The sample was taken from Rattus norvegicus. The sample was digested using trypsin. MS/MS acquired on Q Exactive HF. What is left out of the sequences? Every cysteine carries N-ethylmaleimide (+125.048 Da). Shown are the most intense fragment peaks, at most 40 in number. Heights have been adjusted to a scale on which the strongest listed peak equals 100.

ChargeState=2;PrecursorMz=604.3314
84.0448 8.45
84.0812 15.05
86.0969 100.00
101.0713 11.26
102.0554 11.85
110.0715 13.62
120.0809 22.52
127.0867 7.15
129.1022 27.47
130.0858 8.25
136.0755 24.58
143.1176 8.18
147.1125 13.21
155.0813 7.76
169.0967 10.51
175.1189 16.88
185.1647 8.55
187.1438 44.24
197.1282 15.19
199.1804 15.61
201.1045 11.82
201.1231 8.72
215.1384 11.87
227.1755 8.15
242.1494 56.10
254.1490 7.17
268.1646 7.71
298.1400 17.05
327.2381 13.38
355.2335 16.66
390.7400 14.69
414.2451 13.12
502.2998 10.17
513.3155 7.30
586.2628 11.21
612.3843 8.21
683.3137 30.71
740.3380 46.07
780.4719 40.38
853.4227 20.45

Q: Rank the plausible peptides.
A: GALLLGPPGCGK
Confidence: confident, 99%

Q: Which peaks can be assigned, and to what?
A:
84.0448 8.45 ?
84.0812 15.05 K-NH3 immonium
86.0969 100.00 L/I immonium
101.0713 11.26 a2
102.0554 11.85 ?
110.0715 13.62 ?
120.0809 22.52 ?
127.0867 7.15 internal-GP-CO
129.1022 27.47 y1-H2O
130.0858 8.25 y1-NH3
136.0755 24.58 ?
143.1176 8.18 ?
147.1125 13.21 y1
155.0813 7.76 internal-GP
169.0967 10.51 ?
175.1189 16.88 ?
185.1647 8.55 ?
187.1438 44.24 ?
197.1282 15.19 ?
199.1804 15.61 internal-LL-CO
201.1045 11.82 ?
201.1231 8.72 ?
215.1384 11.87 ?
227.1755 8.15 internal-LL
242.1494 56.10 b3
254.1490 7.17 ?
268.1646 7.71 internal-LGP
298.1400 17.05 ?
327.2381 13.38 a4
355.2335 16.66 b4
390.7400 14.69 ?
414.2451 13.12 ?
502.2998 10.17 ?
513.3155 7.30 ?
586.2628 11.21 y5
612.3843 8.21 ?
683.3137 30.71 y6
740.3380 46.07 y7
780.4719 40.38 ?
853.4227 20.45 y8

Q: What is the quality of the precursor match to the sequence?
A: Error in ppm: +4.3 (calculated m/z 604.3288).

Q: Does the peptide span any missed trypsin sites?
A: Missed sites: 0.

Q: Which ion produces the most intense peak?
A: m/z 86.0969 is identified as L/I immonium, representing the immonium ion of leucine or isoleucine.